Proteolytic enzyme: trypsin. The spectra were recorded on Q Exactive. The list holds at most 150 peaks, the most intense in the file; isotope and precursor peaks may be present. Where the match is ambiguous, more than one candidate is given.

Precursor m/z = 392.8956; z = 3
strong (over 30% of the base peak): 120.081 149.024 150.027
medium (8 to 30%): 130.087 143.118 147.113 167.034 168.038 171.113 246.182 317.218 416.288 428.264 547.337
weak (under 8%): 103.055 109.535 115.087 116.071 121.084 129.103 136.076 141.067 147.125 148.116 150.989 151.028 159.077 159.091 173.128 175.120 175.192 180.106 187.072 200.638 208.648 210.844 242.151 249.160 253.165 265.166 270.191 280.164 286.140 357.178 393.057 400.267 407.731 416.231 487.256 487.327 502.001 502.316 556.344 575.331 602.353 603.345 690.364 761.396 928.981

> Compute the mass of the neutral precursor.
Taking the proton mass 1.00728 off the m/z and then multiplying by 3 gives 1175.665 Da.

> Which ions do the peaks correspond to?
147.113 is y1 +K, 246.182 is y2 +V, 317.218 is y3 +A, 416.288 is y4 +V, 208.648 is y4(2+), 487.327 is y5 +A, 602.353 is y6 +N[+0.9840], 270.191 is b2 +LR, 428.264 is b4 +GT, 575.331 is b5 +F, 690.364 is b6 +N[+0.9840], 761.396 is b7 +A, 129.103 is y1-H2O, 130.087 is y1-NH3, 253.165 is b2-NH3, 400.267 is a4, 547.337 is a5, 242.151 is int(AVA), 286.140 is int(N[+0.9840]AV), 357.178 is int(N[+0.9840]AVA), 120.081 is imm. F, 121.084 is imm. F isotope, 148.116 is y1 isotope

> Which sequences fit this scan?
{"LRGTFN[+0.9840]AVAVK": 0.99}